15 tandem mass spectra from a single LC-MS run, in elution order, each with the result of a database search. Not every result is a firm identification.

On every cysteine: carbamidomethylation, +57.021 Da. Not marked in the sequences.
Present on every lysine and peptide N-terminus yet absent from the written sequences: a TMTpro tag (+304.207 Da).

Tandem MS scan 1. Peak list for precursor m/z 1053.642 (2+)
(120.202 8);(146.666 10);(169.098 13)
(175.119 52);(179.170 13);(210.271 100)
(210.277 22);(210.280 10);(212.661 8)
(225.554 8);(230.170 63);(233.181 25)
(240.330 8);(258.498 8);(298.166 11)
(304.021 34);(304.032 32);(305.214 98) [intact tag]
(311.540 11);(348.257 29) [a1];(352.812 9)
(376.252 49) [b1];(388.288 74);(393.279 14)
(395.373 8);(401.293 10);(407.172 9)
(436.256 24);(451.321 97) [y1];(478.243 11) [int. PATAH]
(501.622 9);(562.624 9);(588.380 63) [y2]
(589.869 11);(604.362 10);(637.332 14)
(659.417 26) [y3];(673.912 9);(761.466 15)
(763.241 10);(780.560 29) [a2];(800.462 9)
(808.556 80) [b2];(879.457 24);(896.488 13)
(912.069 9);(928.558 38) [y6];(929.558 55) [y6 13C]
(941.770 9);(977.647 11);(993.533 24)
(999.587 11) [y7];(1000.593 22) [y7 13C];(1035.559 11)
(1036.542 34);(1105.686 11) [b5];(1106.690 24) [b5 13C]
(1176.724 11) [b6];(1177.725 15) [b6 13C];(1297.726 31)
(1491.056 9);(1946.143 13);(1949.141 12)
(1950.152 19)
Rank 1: AKPAEAPATAHK isolated at M+2
Confidence: near certain, 99%
Runners-up: none close
Modified residues: only the fixed ones
Source protein: Dihydrolipoyllysine-residue succinyltransferase component of 2-oxoglutarate dehydrogenase complex, mitochondrial (Dlst, A0ABK0M337)
Measured neutral mass: 2105.269 Da (M+2 peak)

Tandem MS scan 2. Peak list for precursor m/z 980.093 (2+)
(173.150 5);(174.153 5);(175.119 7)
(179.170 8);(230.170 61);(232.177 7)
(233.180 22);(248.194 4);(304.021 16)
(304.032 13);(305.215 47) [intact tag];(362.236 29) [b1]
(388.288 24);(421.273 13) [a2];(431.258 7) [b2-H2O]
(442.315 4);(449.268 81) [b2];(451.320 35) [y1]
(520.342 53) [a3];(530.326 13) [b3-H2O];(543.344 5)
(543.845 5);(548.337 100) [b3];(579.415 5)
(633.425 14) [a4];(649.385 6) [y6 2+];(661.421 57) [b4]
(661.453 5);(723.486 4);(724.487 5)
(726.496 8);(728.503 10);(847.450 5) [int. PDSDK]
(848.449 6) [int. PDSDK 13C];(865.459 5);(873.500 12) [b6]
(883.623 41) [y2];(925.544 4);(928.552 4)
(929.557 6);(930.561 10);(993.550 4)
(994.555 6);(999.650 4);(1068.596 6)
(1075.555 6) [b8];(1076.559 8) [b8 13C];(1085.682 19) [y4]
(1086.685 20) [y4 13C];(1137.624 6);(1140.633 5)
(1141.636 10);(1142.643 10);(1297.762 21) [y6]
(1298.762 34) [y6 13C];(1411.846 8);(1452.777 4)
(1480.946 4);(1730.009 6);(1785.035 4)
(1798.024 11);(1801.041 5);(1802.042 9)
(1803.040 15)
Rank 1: GSVLPDSDKK isolated at M+1
Confidence: near certain, 99%
Runners-up: none close
Modified residues: only the fixed ones
Measured neutral mass: 1958.171 Da (M+1 peak)

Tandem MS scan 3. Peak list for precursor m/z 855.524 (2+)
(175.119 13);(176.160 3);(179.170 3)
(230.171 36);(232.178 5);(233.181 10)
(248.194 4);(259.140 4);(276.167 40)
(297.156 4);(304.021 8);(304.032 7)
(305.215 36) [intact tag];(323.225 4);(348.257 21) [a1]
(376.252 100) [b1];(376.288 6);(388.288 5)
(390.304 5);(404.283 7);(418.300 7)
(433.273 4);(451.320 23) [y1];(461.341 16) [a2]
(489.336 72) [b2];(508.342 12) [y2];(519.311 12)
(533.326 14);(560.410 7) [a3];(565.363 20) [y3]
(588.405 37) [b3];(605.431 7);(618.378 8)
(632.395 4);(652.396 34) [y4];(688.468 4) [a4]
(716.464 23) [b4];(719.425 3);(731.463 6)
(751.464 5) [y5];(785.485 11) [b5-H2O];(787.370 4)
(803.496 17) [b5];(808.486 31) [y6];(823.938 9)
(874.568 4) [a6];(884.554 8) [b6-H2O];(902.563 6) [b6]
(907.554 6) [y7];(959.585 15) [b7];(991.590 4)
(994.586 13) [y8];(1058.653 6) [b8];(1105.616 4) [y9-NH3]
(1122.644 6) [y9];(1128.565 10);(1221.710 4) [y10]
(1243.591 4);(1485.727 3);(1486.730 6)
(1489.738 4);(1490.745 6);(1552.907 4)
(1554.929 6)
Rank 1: AIVQSVGVSGGK
Confidence: near certain, 99%
Runners-up: none close
Modified residues: only the fixed ones
Source protein: Apoptosis-inducing factor 1, mitochondrial (Aifm1, Q9JM53)
Measured neutral mass: 1709.033 Da
Termini: one end was not made by the enzyme

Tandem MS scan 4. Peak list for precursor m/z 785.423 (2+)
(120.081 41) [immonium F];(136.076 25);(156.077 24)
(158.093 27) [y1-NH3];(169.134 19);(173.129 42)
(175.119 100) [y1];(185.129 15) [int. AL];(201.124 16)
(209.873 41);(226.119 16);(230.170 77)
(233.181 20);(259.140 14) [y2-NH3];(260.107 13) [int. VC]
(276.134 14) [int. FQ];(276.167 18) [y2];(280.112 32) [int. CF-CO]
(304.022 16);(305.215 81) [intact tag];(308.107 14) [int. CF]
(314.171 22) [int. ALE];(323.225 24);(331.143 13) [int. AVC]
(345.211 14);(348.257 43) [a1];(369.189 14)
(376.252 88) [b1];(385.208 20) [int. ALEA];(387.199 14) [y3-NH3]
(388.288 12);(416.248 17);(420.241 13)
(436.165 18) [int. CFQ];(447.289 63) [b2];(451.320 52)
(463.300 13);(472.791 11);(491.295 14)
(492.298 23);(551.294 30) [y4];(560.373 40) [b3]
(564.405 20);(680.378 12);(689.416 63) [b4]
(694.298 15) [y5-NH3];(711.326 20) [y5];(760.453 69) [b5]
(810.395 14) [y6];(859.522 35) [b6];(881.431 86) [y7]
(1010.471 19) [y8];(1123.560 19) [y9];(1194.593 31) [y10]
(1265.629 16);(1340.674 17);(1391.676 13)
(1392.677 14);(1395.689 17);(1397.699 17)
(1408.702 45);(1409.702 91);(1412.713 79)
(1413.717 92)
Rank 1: AALEAVCFQTR
Confidence: near certain, 99%
Runners-up: none close
Modified residues: only the fixed ones
Measured neutral mass: 1568.831 Da
Termini: one end was not made by the enzyme

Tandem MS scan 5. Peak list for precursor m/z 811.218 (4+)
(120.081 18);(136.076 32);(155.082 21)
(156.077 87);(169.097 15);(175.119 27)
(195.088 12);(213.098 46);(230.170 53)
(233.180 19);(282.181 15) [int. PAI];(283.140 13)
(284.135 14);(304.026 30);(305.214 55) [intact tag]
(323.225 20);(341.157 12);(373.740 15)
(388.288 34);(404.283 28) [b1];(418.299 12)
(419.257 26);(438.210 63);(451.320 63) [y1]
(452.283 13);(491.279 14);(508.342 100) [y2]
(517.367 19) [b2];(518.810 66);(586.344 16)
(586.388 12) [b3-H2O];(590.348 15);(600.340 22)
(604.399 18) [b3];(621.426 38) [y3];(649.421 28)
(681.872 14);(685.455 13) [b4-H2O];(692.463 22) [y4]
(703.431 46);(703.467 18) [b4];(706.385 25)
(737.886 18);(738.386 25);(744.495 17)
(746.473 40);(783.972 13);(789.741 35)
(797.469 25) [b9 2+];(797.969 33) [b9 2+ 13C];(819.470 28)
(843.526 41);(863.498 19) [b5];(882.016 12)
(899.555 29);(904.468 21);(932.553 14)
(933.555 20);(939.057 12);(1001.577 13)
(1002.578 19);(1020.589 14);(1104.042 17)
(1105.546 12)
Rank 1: VLSVCPSNKPAIVEAGGMQALGK isolated at M+3
Confidence: toss-up, 50%
Runners-up: VLSVCPSN[+0.9840]KPAIVEAGGMQALGK isolated at M+2 [long shot, 30%]; VLSVCPSNKPAIVEAGGMQ[+0.9840]ALGK isolated at M+2 [long shot, 10%]
The extra dalton could be deamidation or an isotope peak.
Source protein: Junction plakoglobin (Jup, Q6P0K8)
Measured neutral mass: 3240.843 Da (M+3 peak)

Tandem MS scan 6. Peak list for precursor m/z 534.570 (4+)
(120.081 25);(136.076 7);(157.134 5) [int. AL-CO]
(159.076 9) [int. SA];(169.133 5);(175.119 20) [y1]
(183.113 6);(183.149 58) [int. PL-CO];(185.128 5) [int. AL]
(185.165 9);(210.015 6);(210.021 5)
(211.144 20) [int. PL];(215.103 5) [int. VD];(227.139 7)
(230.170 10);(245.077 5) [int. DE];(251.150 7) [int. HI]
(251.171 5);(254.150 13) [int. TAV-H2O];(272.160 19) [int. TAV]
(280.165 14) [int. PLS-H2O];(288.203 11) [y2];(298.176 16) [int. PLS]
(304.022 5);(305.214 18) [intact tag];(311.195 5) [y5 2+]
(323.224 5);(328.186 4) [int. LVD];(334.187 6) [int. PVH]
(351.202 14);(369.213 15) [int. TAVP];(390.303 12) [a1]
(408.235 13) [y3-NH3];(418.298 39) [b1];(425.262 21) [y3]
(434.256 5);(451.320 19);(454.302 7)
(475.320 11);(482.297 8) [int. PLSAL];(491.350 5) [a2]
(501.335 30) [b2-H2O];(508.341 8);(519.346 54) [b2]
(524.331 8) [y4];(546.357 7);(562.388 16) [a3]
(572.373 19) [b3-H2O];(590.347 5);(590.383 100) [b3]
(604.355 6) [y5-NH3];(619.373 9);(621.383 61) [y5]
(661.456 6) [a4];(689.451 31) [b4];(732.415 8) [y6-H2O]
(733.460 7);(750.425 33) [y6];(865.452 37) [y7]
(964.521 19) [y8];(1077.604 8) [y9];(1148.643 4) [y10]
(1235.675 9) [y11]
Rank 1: LTAVPLSALVDEPVHIR isolated at M+1
Confidence: near certain, 99%
Runners-up: none close
Modified residues: only the fixed ones
Source protein: Bile acid-CoA:amino acid N-acyltransferase (Baat, Q63276)
Measured neutral mass: 2134.251 Da (M+1 peak)

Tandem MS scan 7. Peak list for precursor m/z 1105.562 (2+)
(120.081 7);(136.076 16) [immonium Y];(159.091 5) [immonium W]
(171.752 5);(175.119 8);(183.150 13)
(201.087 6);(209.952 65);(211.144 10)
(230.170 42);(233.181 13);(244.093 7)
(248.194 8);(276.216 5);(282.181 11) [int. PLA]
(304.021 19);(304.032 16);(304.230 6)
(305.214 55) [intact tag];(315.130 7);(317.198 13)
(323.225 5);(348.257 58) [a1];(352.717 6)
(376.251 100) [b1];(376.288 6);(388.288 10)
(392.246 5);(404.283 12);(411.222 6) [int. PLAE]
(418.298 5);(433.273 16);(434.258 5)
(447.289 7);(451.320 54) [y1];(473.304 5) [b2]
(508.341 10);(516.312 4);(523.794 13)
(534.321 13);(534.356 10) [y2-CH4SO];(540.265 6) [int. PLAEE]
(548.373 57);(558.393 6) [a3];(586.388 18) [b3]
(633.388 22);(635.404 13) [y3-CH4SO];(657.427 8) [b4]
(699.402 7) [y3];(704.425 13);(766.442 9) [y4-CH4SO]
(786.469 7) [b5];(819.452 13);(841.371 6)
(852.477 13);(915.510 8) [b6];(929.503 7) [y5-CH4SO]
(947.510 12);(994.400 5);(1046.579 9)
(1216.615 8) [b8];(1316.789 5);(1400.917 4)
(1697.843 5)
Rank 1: APLAEEWDYMTM[+15.9949]K isolated at M+1
Confidence: very likely, 95%
Runners-up: none close
Modified residues: oxidation on M12
Source protein: Amine oxidase [flavin-containing] B (Maob, P19643)
Measured neutral mass: 2209.109 Da (M+1 peak)

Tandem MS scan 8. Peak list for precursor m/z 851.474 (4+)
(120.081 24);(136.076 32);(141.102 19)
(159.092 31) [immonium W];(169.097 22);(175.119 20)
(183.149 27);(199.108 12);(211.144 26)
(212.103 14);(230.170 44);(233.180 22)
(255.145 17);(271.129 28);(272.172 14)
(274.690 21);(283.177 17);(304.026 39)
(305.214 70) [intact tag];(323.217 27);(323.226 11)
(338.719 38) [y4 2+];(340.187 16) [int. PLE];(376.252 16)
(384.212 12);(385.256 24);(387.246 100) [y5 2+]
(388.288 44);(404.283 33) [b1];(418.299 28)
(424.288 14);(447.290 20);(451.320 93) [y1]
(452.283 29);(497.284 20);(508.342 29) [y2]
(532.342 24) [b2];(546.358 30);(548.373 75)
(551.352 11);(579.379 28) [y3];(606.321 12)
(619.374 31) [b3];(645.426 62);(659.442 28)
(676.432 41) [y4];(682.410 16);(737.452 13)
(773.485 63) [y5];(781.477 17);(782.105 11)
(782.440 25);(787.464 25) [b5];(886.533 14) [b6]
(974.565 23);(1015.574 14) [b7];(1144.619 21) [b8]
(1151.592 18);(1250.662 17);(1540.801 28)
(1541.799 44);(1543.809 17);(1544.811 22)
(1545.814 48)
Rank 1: VQSPAVEEPPWTPLPTPLESPAPPAGK isolated at M+2
Confidence: very likely, 90%
Runners-up: none close
Modified residues: only the fixed ones
Source protein: N-acetylglutamate synthase (Nags, D4A904)
Measured neutral mass: 3401.867 Da (M+2 peak)

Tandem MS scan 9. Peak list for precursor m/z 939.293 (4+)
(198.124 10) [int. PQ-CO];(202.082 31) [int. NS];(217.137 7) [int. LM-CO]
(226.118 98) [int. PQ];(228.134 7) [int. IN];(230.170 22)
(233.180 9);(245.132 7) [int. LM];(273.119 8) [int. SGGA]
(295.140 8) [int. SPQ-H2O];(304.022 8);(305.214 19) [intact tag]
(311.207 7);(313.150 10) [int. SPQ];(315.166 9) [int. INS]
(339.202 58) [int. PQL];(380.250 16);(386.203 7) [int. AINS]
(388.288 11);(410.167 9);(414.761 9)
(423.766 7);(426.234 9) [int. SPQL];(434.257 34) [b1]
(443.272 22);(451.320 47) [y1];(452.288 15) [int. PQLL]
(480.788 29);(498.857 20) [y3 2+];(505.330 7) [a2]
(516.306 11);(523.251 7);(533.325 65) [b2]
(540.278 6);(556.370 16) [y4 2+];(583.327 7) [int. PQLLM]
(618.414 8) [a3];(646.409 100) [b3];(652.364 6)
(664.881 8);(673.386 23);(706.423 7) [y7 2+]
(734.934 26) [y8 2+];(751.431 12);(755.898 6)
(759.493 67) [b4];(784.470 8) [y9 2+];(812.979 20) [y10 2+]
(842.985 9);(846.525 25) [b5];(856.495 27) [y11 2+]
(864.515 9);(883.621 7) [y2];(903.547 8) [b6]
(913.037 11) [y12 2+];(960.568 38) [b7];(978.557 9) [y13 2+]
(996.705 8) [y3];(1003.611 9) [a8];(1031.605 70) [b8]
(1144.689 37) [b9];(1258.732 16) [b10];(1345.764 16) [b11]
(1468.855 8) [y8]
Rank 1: EVILSGGAINSPQLLMLSGVGNADDLKK isolated at M+2
Confidence: near certain, 98%
Runners-up: none close
Modified residues: only the fixed ones
Measured neutral mass: 3753.143 Da (M+2 peak)

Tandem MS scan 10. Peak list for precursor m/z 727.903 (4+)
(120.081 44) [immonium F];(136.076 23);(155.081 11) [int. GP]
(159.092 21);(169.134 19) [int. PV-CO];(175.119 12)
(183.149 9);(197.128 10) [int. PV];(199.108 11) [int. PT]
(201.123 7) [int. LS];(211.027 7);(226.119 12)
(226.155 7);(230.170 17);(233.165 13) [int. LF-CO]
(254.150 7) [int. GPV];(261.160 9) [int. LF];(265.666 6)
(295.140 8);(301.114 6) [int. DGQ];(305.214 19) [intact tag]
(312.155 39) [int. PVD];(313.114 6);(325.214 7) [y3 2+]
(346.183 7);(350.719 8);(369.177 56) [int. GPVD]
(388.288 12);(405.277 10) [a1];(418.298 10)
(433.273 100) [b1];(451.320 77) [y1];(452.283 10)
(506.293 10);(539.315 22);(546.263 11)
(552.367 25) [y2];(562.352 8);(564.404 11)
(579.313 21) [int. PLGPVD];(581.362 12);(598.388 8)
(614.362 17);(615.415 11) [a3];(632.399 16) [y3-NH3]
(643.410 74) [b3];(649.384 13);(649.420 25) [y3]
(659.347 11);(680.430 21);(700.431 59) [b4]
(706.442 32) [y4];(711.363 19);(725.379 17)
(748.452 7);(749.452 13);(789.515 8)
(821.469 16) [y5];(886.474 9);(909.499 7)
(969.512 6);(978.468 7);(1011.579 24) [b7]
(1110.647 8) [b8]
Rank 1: QPLGPVDVLFLSGGTDGQDGPTK isolated at M+2
Confidence: very likely, 90%
Runners-up: none close
Modified residues: only the fixed ones
Source protein: Glycerate kinase (Glyctk, Q0VGK3)
Measured neutral mass: 2907.583 Da (M+2 peak)

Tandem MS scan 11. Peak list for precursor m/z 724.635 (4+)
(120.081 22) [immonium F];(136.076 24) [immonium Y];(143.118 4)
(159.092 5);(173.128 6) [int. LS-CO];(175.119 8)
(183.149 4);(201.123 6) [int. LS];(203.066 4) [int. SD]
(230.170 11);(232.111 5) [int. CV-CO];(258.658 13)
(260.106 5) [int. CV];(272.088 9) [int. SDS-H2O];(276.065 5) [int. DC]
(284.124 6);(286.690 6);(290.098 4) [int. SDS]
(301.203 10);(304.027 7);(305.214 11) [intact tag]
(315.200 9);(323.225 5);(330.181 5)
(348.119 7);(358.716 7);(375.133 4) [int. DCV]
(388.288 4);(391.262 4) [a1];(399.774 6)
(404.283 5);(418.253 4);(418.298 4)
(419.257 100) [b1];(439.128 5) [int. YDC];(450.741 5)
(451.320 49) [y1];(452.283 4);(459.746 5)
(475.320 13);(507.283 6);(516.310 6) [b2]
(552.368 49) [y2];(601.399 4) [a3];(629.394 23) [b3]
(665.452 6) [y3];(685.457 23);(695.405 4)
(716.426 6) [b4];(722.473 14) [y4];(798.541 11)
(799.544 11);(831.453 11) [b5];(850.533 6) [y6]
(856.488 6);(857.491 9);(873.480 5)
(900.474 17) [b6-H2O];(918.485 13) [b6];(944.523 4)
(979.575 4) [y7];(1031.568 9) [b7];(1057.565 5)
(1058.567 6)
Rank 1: NPLSDSLYDCVFTVEGAGLTK isolated at M+1
Confidence: near certain, 99%
Runners-up: none close
Modified residues: only the fixed ones
Source protein: Protein-glutamine gamma-glutamyltransferase 2 (Tgm2, Q9WVJ6)
Measured neutral mass: 2894.511 Da (M+1 peak)

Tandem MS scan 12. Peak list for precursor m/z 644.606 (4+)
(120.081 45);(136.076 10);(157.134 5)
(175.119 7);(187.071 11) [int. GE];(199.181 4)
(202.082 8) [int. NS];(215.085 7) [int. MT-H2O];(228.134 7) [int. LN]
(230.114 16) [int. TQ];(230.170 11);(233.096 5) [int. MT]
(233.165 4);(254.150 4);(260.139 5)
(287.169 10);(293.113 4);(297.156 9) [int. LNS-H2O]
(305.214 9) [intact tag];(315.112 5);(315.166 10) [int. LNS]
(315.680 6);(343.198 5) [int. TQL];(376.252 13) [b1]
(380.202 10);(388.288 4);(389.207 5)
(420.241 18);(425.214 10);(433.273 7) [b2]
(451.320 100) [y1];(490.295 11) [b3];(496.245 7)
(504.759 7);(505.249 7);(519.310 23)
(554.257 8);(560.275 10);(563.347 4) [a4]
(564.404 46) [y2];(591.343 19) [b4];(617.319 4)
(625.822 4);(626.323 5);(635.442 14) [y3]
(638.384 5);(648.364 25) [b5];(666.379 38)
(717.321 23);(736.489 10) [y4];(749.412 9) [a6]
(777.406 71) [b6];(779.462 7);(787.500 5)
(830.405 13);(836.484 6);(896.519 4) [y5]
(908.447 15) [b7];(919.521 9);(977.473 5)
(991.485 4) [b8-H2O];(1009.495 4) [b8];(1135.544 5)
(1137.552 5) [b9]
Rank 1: AGGTGEMTQLLNSLCTAIK isolated at M+2
Confidence: near certain, 99%
Runners-up: none close
Modified residues: only the fixed ones
Source protein: Fructose-1,6-bisphosphatase 1 (Fbp1, P19112)
Measured neutral mass: 2574.395 Da (M+2 peak)

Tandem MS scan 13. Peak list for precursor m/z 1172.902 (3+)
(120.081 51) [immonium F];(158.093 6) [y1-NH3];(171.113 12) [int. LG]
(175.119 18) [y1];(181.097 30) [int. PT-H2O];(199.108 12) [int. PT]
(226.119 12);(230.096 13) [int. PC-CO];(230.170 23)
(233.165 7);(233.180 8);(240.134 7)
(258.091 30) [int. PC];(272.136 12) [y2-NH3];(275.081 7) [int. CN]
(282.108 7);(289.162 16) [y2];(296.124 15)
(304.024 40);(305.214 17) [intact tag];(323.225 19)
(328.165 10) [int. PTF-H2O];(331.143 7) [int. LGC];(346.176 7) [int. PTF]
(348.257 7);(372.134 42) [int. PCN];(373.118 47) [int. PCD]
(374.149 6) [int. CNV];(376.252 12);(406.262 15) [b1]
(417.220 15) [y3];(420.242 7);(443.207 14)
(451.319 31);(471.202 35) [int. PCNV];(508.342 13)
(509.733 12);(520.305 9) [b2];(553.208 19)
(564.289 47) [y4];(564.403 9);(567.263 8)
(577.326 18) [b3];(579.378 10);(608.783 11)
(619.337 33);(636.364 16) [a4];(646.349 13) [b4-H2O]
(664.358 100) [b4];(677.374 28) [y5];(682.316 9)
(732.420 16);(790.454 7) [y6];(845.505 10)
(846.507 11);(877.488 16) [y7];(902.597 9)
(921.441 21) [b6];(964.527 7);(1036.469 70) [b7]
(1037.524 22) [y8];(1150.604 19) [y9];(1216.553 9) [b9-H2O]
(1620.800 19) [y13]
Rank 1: TNGSPCDPTFILGCAPCNVICSIIFQNR isolated at M+1
Confidence: near certain, 99%
Runners-up: none close
Modified residues: only the fixed ones
Measured neutral mass: 3515.684 Da (M+1 peak)

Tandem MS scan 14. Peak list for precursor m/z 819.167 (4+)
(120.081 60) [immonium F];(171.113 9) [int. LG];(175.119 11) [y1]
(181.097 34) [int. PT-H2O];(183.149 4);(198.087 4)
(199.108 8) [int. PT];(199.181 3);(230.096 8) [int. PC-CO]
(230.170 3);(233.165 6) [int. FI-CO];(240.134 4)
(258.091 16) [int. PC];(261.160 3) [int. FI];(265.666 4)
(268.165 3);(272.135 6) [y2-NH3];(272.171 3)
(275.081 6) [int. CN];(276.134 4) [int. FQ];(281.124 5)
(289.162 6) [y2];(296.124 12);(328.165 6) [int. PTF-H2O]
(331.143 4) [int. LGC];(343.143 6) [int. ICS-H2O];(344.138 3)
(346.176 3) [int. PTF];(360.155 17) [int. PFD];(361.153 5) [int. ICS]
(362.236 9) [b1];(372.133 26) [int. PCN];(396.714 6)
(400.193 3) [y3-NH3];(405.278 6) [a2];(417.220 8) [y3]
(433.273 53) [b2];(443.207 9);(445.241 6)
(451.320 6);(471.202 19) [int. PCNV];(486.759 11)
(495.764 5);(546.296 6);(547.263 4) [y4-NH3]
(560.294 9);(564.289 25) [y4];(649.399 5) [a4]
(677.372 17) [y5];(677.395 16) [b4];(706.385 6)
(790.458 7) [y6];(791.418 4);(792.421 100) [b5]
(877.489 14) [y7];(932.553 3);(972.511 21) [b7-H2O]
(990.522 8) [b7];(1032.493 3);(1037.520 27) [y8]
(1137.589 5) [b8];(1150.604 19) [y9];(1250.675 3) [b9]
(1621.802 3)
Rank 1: GAPFDPTFILGCAPCNVICSIIFQNR isolated at M+2
Confidence: near certain, 98%
Runners-up: none close
Modified residues: only the fixed ones
Source protein: Cytochrome P450 2C11 (Cyp2c11, P08683)
Measured neutral mass: 3272.639 Da (M+2 peak)

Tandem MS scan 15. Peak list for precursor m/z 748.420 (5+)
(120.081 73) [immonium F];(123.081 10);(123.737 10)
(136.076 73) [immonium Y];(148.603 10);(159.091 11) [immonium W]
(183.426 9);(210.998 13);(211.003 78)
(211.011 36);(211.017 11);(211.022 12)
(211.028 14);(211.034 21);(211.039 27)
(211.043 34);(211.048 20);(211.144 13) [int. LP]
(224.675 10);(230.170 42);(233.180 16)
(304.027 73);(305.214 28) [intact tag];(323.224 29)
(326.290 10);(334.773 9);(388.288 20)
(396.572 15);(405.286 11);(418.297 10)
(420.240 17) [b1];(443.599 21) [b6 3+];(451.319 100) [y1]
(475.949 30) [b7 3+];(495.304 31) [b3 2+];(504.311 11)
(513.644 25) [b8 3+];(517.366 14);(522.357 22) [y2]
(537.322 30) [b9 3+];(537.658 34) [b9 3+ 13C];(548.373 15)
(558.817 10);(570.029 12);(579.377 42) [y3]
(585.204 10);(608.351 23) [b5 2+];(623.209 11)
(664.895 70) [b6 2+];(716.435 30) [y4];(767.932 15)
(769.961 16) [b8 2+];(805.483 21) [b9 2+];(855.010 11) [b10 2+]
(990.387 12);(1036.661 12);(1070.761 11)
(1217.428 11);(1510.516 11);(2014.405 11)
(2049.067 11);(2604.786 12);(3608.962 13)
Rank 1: DKHPELPLAVYQVSGEFAMLWHGAK isolated at M+2
Confidence: near certain, 98%
Runners-up: none close
Modified residues: only the fixed ones
Source protein: Delta-aminolevulinic acid dehydratase (Alad, P06214)
Measured neutral mass: 3737.064 Da (M+2 peak)

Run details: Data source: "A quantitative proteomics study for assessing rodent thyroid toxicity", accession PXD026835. Origin (species): Rattus norvegicus. Recorded for this sample: strain: Wistar (RjHan:WI), male; material: liver; fraction: 1. Protease: trypsin. Acquired on Q Exactive HF with HCD.